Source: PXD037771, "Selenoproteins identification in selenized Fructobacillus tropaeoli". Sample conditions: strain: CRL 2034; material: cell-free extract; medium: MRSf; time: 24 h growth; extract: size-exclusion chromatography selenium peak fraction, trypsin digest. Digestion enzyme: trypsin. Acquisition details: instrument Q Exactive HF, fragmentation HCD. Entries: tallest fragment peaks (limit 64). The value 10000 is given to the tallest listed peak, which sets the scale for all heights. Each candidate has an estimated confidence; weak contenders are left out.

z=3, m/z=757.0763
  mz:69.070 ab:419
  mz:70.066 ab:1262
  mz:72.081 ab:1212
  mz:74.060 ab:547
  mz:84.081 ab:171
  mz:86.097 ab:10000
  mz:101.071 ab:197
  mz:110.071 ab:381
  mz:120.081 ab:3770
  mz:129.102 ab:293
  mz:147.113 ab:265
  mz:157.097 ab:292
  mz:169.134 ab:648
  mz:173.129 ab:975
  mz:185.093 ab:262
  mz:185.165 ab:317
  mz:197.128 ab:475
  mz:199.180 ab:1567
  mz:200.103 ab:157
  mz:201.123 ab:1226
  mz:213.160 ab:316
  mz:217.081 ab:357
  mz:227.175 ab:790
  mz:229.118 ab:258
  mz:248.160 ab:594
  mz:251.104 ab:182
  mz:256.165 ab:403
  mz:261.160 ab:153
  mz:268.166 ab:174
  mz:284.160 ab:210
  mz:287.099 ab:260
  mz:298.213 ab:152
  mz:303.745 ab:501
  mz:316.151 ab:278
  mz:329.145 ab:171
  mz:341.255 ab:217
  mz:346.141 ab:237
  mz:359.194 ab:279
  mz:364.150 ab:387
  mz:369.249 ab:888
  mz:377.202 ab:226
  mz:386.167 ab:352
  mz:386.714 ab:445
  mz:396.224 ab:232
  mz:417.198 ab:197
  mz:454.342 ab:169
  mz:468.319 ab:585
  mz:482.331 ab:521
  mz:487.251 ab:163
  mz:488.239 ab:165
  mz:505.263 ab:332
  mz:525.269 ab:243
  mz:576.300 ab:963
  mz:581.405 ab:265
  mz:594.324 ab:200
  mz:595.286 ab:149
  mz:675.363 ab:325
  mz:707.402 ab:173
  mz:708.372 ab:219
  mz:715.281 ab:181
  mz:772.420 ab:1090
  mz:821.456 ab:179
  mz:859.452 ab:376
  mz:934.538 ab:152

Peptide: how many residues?
The peptide has 20 residues.

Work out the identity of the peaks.
| m/z | ion |
|---|---|
| 147.113 | y1 |
| 74.060 | y1^2 |
| 248.160 | y2 |
| 377.202 | y3 |
| 505.263 | y4 |
| 576.300 | y5 |
| 675.363 | y6 |
| 772.420 | y7 |
| 386.714 | y7^2 |
| 859.452 | y8 |
| 227.175 | b2 |
| 594.324 | b5 |
| 707.402 | b6 |
| 821.456 | b7 |
| 934.538 | b8 |
| 129.102 | y1-H2O |
| 359.194 | y3-H2O |
| 487.251 | y4-H2O |
| 488.239 | y4-NH3 |
| 199.180 | a2 |
| 157.097 | int. SP-CO |
| 169.134 | int. PV-CO |
| 173.129 | int. IS-CO |
| 185.093 | int. SP |
| 197.128 | int. PV |
| 200.103 | int. AQ |
| 201.123 | int. IS |
| 217.081 | int. TD |
| 229.118 | int. DI |
| 261.160 | int. LF |
| 268.166 | int. PVA |
| 284.160 | int. SPV |
| 316.151 | int. DIS |
| 329.145 | int. AQE |
| 346.141 | int. FTD-H2O |
| 364.150 | int. FTD |
| 396.224 | int. PVAQ |
| 417.198 | int. TDIS |
| 525.269 | int. PVAQE |
| 70.066 | imm P |
| 72.081 | imm V |
| 84.081 | imm K-NH3 |
| 86.097 | imm L/I |
| 101.071 | imm Q |
| 110.071 | imm H |
| 120.081 | imm F |

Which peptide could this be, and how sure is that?
ILTEHLNLFTDISPVAQETK
Assignment confidence: very high, 99%

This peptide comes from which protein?
DNA-directed RNA polymerase subunit alpha (rpoA, A0A3F3H3N8), residues 216 to 235.

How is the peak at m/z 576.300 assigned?
m/z 576.300 corresponds to y5, i.e. the last 5 residues (AQETK), charge 1+.

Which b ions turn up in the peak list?
b2, b5, b6, b7 and b8.